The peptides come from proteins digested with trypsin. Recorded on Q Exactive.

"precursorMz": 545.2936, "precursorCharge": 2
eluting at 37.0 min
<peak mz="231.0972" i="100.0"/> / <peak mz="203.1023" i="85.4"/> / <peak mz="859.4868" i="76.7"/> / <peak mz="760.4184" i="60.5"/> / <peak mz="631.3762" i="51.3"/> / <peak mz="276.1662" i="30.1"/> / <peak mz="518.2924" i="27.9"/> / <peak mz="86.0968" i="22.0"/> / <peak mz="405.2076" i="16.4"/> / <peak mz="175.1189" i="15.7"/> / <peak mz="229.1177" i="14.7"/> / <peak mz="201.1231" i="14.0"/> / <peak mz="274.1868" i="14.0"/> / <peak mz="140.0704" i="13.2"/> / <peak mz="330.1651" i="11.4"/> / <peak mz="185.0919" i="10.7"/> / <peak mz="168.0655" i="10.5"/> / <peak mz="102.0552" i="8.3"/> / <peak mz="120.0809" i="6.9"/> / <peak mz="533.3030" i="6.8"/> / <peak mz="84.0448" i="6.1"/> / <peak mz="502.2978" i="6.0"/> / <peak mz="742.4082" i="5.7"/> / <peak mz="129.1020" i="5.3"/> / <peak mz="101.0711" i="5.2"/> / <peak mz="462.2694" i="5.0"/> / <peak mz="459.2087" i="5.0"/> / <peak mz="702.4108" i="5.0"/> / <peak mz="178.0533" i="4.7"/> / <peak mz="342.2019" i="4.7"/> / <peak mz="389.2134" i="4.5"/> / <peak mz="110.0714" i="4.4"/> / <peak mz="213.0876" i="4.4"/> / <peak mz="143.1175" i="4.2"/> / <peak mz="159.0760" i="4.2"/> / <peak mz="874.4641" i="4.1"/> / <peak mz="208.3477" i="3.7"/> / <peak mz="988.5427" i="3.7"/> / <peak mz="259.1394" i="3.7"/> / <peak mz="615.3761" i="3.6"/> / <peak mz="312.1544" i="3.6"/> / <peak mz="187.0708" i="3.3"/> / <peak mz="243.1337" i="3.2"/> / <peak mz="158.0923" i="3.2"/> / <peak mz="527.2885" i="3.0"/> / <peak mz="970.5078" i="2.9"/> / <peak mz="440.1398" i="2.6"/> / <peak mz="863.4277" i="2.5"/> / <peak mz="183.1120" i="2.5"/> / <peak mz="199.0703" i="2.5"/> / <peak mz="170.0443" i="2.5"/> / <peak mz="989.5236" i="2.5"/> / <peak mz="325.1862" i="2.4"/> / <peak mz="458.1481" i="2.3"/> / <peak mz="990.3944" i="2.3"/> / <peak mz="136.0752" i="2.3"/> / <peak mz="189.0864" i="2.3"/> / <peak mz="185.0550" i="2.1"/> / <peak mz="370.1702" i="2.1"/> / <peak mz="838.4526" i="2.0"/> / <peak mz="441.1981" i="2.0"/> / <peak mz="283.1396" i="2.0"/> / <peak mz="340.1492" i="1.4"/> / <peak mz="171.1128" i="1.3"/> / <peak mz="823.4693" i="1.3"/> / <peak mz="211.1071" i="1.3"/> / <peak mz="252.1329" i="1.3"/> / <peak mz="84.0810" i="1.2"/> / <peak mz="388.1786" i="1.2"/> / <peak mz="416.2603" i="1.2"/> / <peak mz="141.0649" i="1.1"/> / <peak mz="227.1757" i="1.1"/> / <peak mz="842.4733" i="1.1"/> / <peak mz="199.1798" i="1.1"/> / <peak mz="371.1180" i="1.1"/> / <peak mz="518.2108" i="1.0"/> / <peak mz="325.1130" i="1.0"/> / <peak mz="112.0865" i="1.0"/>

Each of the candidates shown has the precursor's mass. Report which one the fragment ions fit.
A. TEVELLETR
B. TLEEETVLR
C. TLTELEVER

Choice A, TEVELLETR.

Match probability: 99%
What each peak is:
84.0448: E-H2O immonium
86.0968: L/I immonium
102.0552: E immonium
112.0865: R-NH3 immonium
158.0923: y1-NH3
175.1189: y1
199.1798: int. LL-CO
201.1231: int. EV-CO
203.1023: a2
211.1071: int. EV-H2O
213.0876: b2-H2O
227.1757: int. LL
229.1177: int. EV
231.0972: b2
243.1337: int. EL
259.1394: y2-NH3
276.1662: y2
312.1544: b3-H2O
330.1651: b3
342.2019: int. VEL
388.1786: y3-NH3
405.2076: y3
441.1981: b4-H2O
459.2087: b4
518.2924: y4
631.3762: y5
742.4082: y6-H2O
760.4184: y6
859.4868: y7
Looks chimeric with: ESGDSLLDVR [z=2] - y2 274.1868, y3 389.2134, y4 502.2978, y6 702.4108, y8 874.4641